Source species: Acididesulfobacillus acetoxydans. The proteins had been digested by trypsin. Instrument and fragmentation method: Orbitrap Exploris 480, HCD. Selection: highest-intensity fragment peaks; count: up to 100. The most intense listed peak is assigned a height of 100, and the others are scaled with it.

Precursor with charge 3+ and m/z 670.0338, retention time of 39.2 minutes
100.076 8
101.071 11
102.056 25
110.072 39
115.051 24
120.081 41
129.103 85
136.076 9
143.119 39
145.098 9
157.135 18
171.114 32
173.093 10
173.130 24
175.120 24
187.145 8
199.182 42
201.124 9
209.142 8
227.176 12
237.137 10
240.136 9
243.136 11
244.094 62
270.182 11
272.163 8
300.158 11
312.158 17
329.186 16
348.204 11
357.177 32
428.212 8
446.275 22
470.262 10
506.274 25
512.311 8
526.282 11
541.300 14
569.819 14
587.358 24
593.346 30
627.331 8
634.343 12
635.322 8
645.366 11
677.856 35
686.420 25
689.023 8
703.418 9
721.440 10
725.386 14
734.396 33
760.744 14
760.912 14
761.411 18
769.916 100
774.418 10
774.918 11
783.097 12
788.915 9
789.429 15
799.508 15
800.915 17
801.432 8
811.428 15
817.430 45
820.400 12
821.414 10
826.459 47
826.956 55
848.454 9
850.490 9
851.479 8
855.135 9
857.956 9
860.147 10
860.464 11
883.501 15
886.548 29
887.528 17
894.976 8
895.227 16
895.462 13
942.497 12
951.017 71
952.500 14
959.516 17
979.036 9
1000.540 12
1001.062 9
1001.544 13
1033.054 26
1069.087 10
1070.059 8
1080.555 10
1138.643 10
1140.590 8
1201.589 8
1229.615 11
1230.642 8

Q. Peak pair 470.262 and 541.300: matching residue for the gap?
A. The match is alanine (A): gap 71.038, residue mass 71.037.

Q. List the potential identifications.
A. GGELIALTDDHSLVGELLR - confident

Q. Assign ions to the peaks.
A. E immonium (102.056) | H immonium (110.072) | b2+ (115.051) | y1+ (175.120) | b3+ (244.094) | GEL internal (300.158) | a4+ (329.186) | b4+ (357.177) | b5+ (470.262) | y9++ (512.311) | b6+ (541.300) | y10++ (569.819) | y5+ (587.358) | y11++ (627.331) | y12++ (677.856) | y6+ (686.420) | y13-H2O++ (725.386) | y13++ (734.396) | y14-H2O++ (760.912) | y14-NH3++ (761.411) | y14++ (769.916) | y7+ (799.508) | y15++ (826.459) | y15++ iso1 (826.956) | y8+ (886.548)
Likely interfering peptide: VGLKDVFGESGRPQELLEKFGLTR/4 at m/z 669.62, with b3+ (270.182) | y4+ (446.275) | y5+ (593.346) | y6+ (721.440)